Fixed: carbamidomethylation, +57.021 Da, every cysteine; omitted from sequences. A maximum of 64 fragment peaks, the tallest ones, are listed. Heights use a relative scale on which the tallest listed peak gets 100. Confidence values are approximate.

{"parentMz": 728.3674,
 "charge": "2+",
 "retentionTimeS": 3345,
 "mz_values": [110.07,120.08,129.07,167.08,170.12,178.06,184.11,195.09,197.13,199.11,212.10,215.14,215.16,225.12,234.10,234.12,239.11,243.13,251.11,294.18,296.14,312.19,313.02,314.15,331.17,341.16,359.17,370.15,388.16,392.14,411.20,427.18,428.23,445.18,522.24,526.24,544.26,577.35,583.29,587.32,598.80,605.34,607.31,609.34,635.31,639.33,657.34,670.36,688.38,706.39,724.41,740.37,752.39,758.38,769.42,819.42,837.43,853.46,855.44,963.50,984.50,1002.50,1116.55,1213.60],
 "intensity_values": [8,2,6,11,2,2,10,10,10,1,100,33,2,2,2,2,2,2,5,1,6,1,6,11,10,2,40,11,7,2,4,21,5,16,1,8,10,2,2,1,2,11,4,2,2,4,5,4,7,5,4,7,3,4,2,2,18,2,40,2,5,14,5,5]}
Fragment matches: y2 = 251.11; y3 = 388.16; y4 = 445.18; y5 = 544.26; y6 = 657.34; y7 = 758.38; y8 = 855.44; y8^2+ = 428.23; y9 = 1002.50; y10 = 1116.55; y11 = 1213.60; y11^2+ = 607.31; b2 = 243.13; y3-H2O = 370.15; y4-H2O = 427.18; y5-H2O = 526.24; y6-H2O = 639.33; y7-H2O = 740.37; y8-H2O = 837.43; y9-H2O = 984.50; y11-NH3^2+ = 598.80; b2-H2O = 225.12; b5-H2O = 583.29; a2 = 215.14; a3 = 312.19; PN-CO internal = 184.11; GH internal = 195.09; PT internal = 199.11; PN internal = 212.10; HT internal = 239.11; GHT internal = 296.14; PNF internal = 359.17; PTLVGH internal = 605.34; PNFPTL internal = 670.36; Imm-H = 110.07; Imm-F = 120.08
Proposed sequence: EIPNFPTLVGHTM
Chance of being right: 99%
Calculated mass: 1454.7228 Da
Precursor error: -1.7 ppm
Intensity explained: 80%
Bond coverage: 10 of 12
Source protein: Uridine phosphorylase 2 (UPP2, O95045)
Residues: 202-214
Organism: Homo sapiens
Neutral mass: 1454.720 Da

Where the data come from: Source species: Homo sapiens. The fragmentation method was HCD.